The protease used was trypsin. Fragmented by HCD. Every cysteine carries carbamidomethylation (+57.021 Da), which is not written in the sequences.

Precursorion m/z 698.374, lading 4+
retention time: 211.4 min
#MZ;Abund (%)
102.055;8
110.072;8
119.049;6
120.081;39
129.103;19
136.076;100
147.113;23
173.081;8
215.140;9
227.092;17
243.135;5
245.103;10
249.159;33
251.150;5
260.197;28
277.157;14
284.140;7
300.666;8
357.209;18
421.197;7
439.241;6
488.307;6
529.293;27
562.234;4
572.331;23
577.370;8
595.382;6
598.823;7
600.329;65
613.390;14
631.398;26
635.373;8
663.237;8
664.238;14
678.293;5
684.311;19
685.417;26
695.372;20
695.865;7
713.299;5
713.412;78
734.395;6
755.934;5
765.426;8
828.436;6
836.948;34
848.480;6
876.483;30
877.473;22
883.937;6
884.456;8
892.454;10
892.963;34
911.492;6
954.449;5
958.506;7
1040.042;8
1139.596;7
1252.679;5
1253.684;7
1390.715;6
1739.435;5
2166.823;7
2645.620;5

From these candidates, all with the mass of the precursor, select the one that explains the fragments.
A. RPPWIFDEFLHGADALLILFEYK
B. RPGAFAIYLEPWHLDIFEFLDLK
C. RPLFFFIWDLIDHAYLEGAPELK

B.

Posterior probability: 99%
Ion assignments:
147.113,y1 +K
260.197,y2 +L
488.307,y4 +LD
635.373,y5 +F
911.492,y7 +FE
1139.596,y9 +DI
1252.679,y10 +L
695.372,y11²⁺ +H
836.948,y13²⁺ +PW
529.293,b5
600.329,b6 +A
300.666,b6²⁺
713.412,b7 +I
357.209,b7²⁺
876.483,b8 +Y
883.937,b15²⁺
129.103,y1-H2O
828.436,y13-NH3²⁺
892.454,y14-H2O²⁺
892.963,y14-NH3²⁺
572.331,a6
685.417,a7
848.480,a8
215.140,int(LE-CO)
243.135,int(LE)
249.159,int(IY-CO)
251.150,int(HL)
277.157,int(IY)
284.140,int(PW)
421.197,int(PWH)
102.055,immonium E
110.072,immonium H
120.081,immonium F
136.076,immonium Y
1253.684,y10 M+1